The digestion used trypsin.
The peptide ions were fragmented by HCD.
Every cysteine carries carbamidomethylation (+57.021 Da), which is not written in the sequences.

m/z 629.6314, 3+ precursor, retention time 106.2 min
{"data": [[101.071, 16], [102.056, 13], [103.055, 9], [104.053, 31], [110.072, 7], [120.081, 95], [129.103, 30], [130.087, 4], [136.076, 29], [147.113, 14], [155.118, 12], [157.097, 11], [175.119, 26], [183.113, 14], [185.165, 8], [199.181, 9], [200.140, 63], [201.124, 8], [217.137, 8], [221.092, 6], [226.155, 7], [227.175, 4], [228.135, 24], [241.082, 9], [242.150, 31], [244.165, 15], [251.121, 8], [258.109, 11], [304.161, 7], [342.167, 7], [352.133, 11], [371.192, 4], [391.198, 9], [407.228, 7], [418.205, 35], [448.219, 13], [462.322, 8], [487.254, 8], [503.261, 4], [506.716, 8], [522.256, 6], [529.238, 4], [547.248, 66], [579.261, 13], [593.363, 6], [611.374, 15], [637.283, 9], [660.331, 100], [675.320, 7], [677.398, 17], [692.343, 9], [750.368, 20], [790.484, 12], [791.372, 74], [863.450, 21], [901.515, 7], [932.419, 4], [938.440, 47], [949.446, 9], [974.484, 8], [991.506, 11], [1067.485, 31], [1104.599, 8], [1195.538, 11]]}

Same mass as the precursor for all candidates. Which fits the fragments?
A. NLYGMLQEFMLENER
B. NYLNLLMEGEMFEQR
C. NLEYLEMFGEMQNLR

Selected: A, NLYGMLQEFMLENER.

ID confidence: 99%
Identified fragments: 660.331 -> y5, 120.081 -> immonium F, 791.372 -> y6, 547.248 -> y4, 200.140 -> a2, 938.440 -> y7, 418.205 -> y3, 242.150 -> int(LQ), 1067.485 -> y8, 104.053 -> immonium M, 136.076 -> immonium Y, 175.119 -> y1, 228.135 -> b2, 101.071 -> immonium Q, 102.056 -> immonium E, 579.261 -> b5, 448.219 -> b4, 352.133 -> int(YGM), 1195.538 -> y9, 258.109 -> int(QE), 692.343 -> b6, 391.198 -> b3, 949.446 -> b8, 675.320 -> b6-NH3, 304.161 -> y2, 221.092 -> int(YG), 932.419 -> b8-NH3, 371.192 -> int(LQE), 529.238 -> y4-H2O